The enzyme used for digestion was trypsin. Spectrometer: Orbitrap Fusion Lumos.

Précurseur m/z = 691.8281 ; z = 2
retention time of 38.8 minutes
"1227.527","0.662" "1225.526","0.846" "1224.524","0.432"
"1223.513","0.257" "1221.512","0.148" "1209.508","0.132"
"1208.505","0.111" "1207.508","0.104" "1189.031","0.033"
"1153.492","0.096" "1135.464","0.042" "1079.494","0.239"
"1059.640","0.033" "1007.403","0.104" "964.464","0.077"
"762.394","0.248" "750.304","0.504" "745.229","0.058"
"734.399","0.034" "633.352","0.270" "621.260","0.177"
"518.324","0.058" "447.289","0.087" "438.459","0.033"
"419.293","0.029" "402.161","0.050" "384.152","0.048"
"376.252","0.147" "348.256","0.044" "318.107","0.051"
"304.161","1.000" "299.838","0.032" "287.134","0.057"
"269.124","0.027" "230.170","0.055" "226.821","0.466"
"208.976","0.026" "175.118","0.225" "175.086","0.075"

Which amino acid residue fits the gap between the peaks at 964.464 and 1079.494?
The match is aspartate (D): gap 115.030, residue mass 115.027.

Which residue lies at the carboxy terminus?
Arginine, written R.

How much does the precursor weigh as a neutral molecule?
1381.642 Da, calculated as (m/z − 1.00728) × 2.

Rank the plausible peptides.
1. (tmtpro)-AAADEW(ox)DER, high, 90%

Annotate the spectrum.
175.118,y1
287.134,y2-NH3
304.161,y2
318.107,internal W(ox)D
348.256,a1
376.252,b1
402.161,y3-NH3
419.293,a2
447.289,b2
518.324,b3
621.260,y4
633.352,b4
734.399,a5
750.304,y5
762.394,b5
964.464,b6
1007.403,y8
1079.494,b7

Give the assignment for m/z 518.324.
Ion: b3. m/z: 518.324. Corresponds to the first 3 residues (AAA), charge 1+.

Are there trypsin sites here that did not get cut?
The peptide contains none.

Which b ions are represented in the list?
b1, b2, b3, b4, b5, b6 and b7.

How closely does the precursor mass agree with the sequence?
Error in ppm: -1.3 (calculated m/z 691.8290).